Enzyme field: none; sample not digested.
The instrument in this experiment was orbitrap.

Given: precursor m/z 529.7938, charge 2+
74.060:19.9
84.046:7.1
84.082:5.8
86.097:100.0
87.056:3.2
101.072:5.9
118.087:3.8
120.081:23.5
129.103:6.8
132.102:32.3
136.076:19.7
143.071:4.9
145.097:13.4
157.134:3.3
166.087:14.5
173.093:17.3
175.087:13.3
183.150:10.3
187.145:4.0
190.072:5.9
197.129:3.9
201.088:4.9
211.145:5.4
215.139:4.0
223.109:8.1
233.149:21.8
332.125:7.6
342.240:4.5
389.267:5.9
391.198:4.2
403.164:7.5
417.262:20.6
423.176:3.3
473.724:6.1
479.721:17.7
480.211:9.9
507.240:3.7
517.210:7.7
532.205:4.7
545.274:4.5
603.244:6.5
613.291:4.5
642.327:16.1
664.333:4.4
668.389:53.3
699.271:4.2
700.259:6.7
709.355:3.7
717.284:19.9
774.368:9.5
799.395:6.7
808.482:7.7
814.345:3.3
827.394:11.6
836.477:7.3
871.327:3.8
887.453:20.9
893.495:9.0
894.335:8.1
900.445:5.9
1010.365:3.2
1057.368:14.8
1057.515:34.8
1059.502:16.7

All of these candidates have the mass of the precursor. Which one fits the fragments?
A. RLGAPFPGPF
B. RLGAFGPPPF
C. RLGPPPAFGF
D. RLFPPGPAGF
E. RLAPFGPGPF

Candidate D. Matching the b and y ions to the spectrum gives 2 for A, 2 for B, 4 for C, 9 for D and 2 for E.

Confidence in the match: 99%
Fragment matches: 86.097 is immonium L/I, 120.081 is immonium F, 166.087 is y1, 223.109 is y2, 389.267 is a3, 391.198 is y4, 417.262 is b3, 545.274 is y6, 642.327 is y7, 668.389 is b6, 808.482 is a8, 836.477 is b8, 893.495 is b9